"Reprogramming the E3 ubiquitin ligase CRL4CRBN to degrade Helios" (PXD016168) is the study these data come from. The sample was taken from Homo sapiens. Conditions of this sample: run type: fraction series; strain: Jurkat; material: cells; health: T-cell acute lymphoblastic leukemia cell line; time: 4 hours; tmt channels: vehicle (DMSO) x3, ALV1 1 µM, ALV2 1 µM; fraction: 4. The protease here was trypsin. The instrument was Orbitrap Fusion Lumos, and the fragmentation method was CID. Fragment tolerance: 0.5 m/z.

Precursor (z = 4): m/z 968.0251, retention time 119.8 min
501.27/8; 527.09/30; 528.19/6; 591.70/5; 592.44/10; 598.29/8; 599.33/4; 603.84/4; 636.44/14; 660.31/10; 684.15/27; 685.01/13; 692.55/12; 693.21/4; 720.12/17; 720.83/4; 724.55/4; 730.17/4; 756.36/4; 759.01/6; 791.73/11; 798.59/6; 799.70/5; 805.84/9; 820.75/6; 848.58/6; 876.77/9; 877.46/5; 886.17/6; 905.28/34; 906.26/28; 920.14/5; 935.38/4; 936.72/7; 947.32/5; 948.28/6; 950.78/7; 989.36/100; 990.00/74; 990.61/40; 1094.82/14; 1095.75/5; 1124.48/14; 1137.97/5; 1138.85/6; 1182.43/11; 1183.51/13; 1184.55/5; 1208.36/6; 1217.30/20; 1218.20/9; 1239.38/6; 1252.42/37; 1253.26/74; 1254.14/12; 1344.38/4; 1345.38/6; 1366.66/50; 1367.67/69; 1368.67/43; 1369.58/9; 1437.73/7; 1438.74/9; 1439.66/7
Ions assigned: 501.27: b3, 527.09: b6^2, 598.29: y6 or b4, 603.84: b8^2, 684.15: y14^2, 876.77: b15^2, 905.28: b16^2, 947.32: y20^2, 989.36: b18^2, 1182.43: y12, 1252.42: b24^2, 1344.38: b26^2, 1366.66: y14, 1437.73: y15, 1438.74: b10, 1439.66: b10 M+1
Peptide: [+229.1629]-ASLPPK[+229.1629]PGTMAAGGGGPAPLSSAAPSPLSSSLGTAGHR (0.90)
Chemical formula: C162[13C]8H280N46[15N]2O52S | Theoretical neutral mass: 3868.0671 Da | Error: +1.1 ppm | Species: Homo sapiens | Measured neutral mass: 3868.071 Da